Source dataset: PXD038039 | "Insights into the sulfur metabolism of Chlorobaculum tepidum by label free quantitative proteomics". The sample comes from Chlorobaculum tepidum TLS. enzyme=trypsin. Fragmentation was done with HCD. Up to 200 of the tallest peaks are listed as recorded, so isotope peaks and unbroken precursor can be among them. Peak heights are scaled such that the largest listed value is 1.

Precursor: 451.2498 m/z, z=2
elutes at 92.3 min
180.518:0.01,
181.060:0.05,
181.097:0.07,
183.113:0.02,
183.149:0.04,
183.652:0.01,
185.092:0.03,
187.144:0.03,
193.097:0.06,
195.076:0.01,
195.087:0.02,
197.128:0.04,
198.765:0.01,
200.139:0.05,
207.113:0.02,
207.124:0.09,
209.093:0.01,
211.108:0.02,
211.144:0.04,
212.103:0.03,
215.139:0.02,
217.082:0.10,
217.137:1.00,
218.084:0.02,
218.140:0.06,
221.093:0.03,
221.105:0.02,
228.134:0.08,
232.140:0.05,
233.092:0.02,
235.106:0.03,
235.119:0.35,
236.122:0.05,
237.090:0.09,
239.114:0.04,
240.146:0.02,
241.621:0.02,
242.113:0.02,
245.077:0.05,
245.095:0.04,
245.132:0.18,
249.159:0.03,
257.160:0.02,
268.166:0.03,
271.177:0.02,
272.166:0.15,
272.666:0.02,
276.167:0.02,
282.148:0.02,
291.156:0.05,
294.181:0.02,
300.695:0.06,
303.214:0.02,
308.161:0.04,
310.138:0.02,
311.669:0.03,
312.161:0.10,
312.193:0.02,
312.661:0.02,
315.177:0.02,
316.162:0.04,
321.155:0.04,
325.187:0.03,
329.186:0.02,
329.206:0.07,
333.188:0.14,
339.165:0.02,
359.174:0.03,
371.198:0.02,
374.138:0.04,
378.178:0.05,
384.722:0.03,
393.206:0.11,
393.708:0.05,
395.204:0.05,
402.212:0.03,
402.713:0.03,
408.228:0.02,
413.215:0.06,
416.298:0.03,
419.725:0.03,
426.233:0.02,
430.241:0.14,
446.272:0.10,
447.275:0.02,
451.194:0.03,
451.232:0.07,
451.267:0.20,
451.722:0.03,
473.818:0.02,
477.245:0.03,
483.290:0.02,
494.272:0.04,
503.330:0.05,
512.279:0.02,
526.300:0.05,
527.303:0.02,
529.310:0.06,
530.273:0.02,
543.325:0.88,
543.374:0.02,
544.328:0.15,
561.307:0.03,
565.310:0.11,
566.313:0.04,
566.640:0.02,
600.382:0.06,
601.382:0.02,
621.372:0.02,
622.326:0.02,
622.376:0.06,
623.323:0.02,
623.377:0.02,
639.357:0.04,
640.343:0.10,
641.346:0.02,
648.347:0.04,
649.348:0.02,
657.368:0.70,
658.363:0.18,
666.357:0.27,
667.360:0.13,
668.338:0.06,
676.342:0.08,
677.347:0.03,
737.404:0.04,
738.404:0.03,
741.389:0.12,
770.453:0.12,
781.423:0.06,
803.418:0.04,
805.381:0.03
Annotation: y2 +GR at 232.140, y3 +T at 333.188, y4 +L at 446.272, y5 +P at 543.325, y5++ at 272.166, y6 +N at 657.368, y6++ at 329.186, y7 +I at 770.453, b2 +MI at 245.132, b3 +N at 359.174, y3-H2O at 315.177, y3-NH3 at 316.162, y5-NH3 at 526.300, y6-H2O at 639.357, y6-NH3 at 640.343, a2 at 217.137, internal PL-CO at 183.149, internal LT-CO at 187.144, internal LT-H2O at 197.128, internal IN-CO at 200.139, internal PL at 211.144, internal NP at 212.103, internal LT at 215.139, internal IN at 228.134, internal PLT-H2O at 294.181, internal PLT at 312.193, internal INP at 325.187, internal NPLT at 426.233, a2 M+1 at 218.140, y5++ M+1 at 272.666, y4 M+1 at 447.275, y5-NH3 M+1 at 527.303, y5 M+1 at 544.328, y6-NH3 M+1 at 641.346
First choice: MINPLTGR (near certain)
Calculated mass: 900.4851 Da | Precursor error: -0.1 ppm | Share of listed intensity explained: 48% | Protein: DNA polymerase I (polA, Q8KBW5) | Residues: 666-673 | Protein's organism: Chlorobaculum tepidum | Measured neutral mass: 900.485 Da | Residues the ladder does not order: G7-R8